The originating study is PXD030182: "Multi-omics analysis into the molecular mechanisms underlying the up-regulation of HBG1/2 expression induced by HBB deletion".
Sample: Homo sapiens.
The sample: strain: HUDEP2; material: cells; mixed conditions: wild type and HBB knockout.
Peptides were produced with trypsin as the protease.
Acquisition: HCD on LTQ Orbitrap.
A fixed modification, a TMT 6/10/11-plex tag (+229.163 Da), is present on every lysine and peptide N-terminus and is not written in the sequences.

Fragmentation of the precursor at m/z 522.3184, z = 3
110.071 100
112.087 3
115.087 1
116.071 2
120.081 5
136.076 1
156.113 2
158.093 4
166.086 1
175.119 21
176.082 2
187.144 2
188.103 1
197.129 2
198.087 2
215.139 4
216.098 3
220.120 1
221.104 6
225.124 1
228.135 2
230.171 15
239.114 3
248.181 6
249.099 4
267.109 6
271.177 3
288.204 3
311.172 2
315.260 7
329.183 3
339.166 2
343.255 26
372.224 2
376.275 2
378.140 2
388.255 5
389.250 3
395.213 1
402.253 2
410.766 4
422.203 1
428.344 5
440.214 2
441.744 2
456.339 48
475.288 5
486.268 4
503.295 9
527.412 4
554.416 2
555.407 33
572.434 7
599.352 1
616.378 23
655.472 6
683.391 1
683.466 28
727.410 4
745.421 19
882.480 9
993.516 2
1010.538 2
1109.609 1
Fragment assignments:
175.119,y1 +R
288.204,y2 +L
389.250,y3 +T
503.295,y4 +N
616.378,y5 +I
745.421,y6 +E
882.480,y7 +H
441.744,y7++
1010.538,y8 +Q
1109.609,y9 +V
343.255,b1 +L
456.339,b2 +L
555.407,b3 +V
683.466,b4 +Q
410.766,b5++ +H
475.288,b6++ +E
158.093,y1-NH3
271.177,y2-NH3
372.224,y3-NH3
486.268,y4-NH3
599.352,y5-NH3
727.410,y6-H2O
993.516,y8-NH3
402.253,b5-NH3++
315.260,a1
428.344,a2
527.412,a3
655.472,a4
187.144,internal TL-CO
188.103,internal NT-CO
197.129,internal TL-H2O
198.087,internal NT-H2O
215.139,internal TL
216.098,internal NT
228.135,internal VQ
239.114,internal HE-CO
249.099,internal HE-H2O
267.109,internal HE
311.172,internal INT-H2O
329.183,internal INT
110.071,immonium H
112.087,immonium R-NH3
230.171,cleaved tag
Best match: LLVQHEINTLR
Probability correct: 99%
Mods: only the fixed ones
Chemical formula: C67[13C]4H122N19[15N]O19
Matched intensity: 89%
Backbone bonds with an ion: 10 of 10
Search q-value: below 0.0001
Precursor neutral mass: 1563.933 Da
Stretches of unproven order: none